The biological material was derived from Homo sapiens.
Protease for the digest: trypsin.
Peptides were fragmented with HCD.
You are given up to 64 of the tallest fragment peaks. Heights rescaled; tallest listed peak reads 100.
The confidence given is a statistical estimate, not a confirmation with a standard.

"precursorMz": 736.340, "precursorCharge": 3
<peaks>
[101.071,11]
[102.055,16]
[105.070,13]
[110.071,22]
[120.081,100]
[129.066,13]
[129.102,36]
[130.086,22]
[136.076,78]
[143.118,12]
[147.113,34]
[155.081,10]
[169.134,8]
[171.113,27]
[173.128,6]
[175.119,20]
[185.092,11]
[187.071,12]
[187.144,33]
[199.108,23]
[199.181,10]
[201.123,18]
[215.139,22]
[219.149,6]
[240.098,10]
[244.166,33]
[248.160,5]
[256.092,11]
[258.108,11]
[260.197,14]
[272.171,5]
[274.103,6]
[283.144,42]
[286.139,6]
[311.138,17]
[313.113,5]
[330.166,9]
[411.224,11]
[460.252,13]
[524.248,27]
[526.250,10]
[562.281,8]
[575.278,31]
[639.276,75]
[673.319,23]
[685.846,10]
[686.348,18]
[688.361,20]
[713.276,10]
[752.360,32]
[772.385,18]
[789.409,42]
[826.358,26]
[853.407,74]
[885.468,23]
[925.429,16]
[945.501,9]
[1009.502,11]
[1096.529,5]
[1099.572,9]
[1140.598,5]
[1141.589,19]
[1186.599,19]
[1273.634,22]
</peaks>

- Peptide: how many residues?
  Number of residues: 20.

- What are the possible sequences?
  FYEGSELVADSGVTIDTTM[Oxidation]R
Chance of being right: 0.99

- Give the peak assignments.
  imm E (102.055), imm F (120.081), imm Y (136.076), internal VA-28 (143.118), internal VA (171.113), internal VT-28 (173.128), y1 (175.119), internal EG (187.071), internal TI-28 (187.144), internal VT (201.123), internal TI (215.139), internal EGS-18 (256.092), internal EGS (274.103), a2 (283.144), internal VAD (286.139), b2 (311.138), internal SEL (330.166), y4-64 (460.252), y4 (524.248), y5-64 (575.278), y5 (639.276), y6-64 (688.361), b6 (713.276), y6 (752.360), y7-64 (789.409), b7 (826.358), y7 (853.407), b8 (925.429), y9-64 (945.501), y9 (1009.502), y10 (1096.529)